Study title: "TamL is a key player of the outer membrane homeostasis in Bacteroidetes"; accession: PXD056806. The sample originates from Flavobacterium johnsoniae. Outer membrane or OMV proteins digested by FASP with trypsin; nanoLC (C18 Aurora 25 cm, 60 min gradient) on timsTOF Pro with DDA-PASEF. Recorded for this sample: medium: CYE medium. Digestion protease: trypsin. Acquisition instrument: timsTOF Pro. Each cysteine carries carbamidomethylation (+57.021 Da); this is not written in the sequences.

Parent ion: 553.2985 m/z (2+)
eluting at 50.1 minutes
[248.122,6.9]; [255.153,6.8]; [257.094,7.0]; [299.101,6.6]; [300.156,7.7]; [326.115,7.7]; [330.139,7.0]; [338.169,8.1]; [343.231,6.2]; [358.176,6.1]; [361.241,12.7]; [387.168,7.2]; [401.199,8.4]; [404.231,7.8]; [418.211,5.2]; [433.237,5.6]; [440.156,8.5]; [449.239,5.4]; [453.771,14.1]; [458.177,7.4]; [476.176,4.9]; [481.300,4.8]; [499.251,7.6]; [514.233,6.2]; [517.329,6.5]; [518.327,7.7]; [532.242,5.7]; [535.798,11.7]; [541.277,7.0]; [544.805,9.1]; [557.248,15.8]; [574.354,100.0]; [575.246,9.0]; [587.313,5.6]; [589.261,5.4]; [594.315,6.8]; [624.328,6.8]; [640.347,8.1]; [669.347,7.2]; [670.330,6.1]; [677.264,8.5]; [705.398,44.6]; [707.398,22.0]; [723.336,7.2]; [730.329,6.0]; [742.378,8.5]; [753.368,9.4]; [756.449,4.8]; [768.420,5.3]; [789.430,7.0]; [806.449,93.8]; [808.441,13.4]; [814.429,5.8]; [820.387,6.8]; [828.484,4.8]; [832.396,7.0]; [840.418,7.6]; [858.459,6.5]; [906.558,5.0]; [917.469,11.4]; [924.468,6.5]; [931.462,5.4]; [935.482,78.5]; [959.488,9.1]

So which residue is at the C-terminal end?
Residue: lysine (K).

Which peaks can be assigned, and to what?
361.241 y3 | 517.329 y5 | 574.354 y6 | 705.398 y7 | 806.449 y8 | 935.482 y9 | 300.156 b3 | 401.199 b4 | 532.242 b5 | 589.261 b6 | 959.488 b10 | 343.231 y3-H2O | 789.430 y8-NH3 | 917.469 y9-H2O | 514.233 b5-H2O | 840.418 b9-H2O

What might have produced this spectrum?
  GIETMGGVLTK, probability 0.99